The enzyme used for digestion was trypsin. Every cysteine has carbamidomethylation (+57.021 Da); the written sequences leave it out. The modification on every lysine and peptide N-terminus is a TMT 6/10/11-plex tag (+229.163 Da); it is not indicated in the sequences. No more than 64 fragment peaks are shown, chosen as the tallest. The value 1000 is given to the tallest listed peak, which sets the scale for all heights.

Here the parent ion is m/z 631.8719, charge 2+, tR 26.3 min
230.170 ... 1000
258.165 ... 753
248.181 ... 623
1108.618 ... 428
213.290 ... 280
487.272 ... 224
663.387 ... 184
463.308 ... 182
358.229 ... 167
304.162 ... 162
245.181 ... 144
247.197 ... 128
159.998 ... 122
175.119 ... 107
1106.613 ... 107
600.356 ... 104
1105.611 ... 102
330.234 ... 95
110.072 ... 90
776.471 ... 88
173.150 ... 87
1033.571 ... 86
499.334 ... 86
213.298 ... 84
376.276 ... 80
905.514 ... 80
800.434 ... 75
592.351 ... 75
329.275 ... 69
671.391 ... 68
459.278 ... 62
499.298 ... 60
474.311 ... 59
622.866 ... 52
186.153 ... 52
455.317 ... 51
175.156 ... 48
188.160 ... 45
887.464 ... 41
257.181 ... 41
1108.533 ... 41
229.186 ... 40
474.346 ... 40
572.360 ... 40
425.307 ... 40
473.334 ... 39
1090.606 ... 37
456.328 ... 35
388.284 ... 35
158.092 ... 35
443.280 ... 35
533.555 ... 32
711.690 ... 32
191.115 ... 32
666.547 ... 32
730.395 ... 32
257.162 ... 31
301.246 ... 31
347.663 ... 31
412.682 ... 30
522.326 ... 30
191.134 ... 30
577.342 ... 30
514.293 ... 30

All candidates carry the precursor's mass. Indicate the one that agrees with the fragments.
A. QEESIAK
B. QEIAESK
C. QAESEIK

Best fit: B
How many b and y ions does each candidate match? 6 for A, 12 for B and 4 for C.

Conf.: 99%
Fragment ions: y1 = 376.276, y2 = 463.308, y3 = 592.351, y4 = 663.387, y5 = 776.471, y6 = 905.514, b1 = 358.229, b2 = 487.272, b3 = 600.356, b4 = 671.391, b5 = 800.434, b6 = 887.464, a1 = 330.234, a2 = 459.278, a3 = 572.360, prec-H2O++ = 622.866, cleaved tag = 230.170